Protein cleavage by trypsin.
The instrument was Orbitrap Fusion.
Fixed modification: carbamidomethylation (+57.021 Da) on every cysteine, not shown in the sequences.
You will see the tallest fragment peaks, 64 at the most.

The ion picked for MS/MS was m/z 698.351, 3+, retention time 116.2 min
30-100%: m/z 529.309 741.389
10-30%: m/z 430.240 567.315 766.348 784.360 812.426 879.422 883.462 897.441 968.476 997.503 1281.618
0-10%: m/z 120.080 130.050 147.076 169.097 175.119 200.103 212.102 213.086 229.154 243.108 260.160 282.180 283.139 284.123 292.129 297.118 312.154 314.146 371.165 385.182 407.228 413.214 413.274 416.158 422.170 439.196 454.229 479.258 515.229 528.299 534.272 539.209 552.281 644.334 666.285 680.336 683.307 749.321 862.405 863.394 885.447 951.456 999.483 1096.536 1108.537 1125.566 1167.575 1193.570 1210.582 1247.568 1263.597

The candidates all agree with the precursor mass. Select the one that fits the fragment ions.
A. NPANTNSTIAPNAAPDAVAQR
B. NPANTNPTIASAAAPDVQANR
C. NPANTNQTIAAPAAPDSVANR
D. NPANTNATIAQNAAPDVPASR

D, that is, NPANTNATIAQNAAPDVPASR. How many b and y ions does each candidate match? 4 for A, 4 for B, 7 for C and 18 for D.

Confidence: probable
What each peak is: 169.097 -> internal PA; 175.119 -> y1; 200.103 -> internal AQ; 212.102 -> b2; 213.086 -> internal PD; 243.108 -> internal QN; 283.139 -> b3; 284.123 -> internal APD; 312.154 -> internal PDV; 314.146 -> internal AQN; 385.182 -> internal AQNA; 413.214 -> y4-NH3; 430.240 -> y4; 529.309 -> y5; 644.334 -> y6; 666.285 -> b7-NH3; 683.307 -> b7; 741.389 -> y7; 766.348 -> b8-H2O; 784.360 -> b8; 812.426 -> y8; 879.422 -> b9-H2O; 883.462 -> y9; 897.441 -> b9; 951.456 -> b10-NH3; 968.476 -> b10; 997.503 -> y10; 1096.536 -> b11; 1108.537 -> y11-NH3; 1125.566 -> y11; 1210.582 -> b12; 1263.597 -> b13-H2O; 1281.618 -> b13